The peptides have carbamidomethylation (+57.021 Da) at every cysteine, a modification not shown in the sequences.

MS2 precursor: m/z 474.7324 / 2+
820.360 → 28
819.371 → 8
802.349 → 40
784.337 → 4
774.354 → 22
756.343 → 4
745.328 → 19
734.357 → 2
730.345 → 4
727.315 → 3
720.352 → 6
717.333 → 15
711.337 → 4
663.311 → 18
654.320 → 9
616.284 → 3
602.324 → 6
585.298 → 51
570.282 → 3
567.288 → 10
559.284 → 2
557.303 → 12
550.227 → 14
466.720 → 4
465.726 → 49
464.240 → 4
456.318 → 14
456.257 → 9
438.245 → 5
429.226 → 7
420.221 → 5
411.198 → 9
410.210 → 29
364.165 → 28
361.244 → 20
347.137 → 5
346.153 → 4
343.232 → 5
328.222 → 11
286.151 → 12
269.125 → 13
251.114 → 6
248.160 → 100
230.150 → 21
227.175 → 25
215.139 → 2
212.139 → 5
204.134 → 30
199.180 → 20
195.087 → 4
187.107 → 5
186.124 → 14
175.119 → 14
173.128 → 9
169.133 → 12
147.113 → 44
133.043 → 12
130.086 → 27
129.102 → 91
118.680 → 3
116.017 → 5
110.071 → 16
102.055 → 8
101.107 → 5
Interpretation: ERLGECGK
Estimated confidence: 0.99
PTMs: only the fixed ones | Molecular formula: C37H65N13O14S | Calculated monoisotopic mass: 947.4495 Da | Share of listed intensity explained: 60% | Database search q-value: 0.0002 | Order not shown by the fragments: none
Marked peaks: 101.107: imm. K, 102.055: a1, 129.102: y1-H2O, 130.086: y1-NH3, 133.043: imm. C(cam), 147.113: y1, 186.124: y2-H2O, 187.107: y2-NH3, 204.134: y2, 269.125: b2-NH3, 286.151: b2, 346.153: y3-H2O, 347.137: y3-NH3, 364.165: y3, 410.210: y7^2+, 438.245: b4-H2O, 456.257: b4, 465.726: parent-H2O^2+, 550.227: y5, 557.303: a5, 567.288: b5-H2O, 585.298: b5, 663.311: y6, 717.333: a6, 727.315: b6-H2O, 745.328: b6, 774.354: a7, 784.337: b7-H2O, 802.349: b7

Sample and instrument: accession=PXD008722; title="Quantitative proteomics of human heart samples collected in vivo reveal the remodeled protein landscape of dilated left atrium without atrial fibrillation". Source species: Homo sapiens. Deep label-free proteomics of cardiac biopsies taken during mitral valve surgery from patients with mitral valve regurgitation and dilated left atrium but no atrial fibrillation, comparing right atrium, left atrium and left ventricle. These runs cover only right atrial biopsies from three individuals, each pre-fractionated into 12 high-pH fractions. Sample details: material: right atrium biopsy; clinical group: mitral valve regurgitation; fraction: 5. The protease used was trypsin. These are HCD spectra acquired on Q Exactive.